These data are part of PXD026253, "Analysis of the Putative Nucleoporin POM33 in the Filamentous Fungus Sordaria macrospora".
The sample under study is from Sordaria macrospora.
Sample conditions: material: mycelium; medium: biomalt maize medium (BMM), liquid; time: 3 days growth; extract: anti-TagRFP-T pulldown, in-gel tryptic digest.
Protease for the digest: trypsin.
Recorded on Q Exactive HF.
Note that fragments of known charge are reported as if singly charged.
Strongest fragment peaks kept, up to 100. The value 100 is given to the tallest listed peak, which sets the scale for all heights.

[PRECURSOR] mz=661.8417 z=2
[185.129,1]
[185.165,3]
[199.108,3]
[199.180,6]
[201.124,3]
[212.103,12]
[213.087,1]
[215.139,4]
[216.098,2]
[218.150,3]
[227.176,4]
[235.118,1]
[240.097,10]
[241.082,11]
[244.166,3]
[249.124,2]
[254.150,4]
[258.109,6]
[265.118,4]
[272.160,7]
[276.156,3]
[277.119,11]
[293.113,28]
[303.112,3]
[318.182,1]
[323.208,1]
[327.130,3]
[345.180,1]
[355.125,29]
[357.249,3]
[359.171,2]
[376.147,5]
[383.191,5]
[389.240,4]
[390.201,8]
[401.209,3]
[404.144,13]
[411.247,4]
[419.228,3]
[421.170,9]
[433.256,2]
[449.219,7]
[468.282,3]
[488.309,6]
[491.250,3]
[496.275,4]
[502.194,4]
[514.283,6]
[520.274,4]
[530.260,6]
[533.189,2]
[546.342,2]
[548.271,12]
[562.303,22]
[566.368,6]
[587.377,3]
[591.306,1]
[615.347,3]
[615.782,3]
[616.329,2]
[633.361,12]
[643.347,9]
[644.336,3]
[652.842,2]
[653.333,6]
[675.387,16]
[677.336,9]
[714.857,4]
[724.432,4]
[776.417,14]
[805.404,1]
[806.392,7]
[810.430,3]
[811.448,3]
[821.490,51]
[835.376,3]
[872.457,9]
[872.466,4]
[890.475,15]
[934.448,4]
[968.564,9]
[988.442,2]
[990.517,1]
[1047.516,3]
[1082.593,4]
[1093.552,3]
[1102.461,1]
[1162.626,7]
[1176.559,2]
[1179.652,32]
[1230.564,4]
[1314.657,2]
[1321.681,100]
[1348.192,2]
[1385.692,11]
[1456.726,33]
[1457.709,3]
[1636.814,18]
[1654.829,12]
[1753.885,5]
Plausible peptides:
1. [Formyl]-DPNFPHVVLEK, 0.75
Peak annotations: 821.490 [y7], 1179.652 [y10], 355.125 [b3], 675.387 [internal PHVVLE], 241.082 [b2], 968.564 [y8], 1162.626 [y10-NH3], 488.309 [y4], 653.333 [precursor-NH3 2+], 411.247 [y7 2+], 389.240 [y3], 1082.593 [y9], 934.448 [b8], 724.432 [y6], 502.194 [b4], 587.377 [y5], 276.156 [y2], 835.376 [b7], 327.130 [a3], 1047.516 [b9], 546.342 [internal PHVVL], 1176.559 [b10], 433.256 [internal PHVV], 359.171 [internal PNF], 652.842 [precursor-H2O 2+], 213.087 [a2]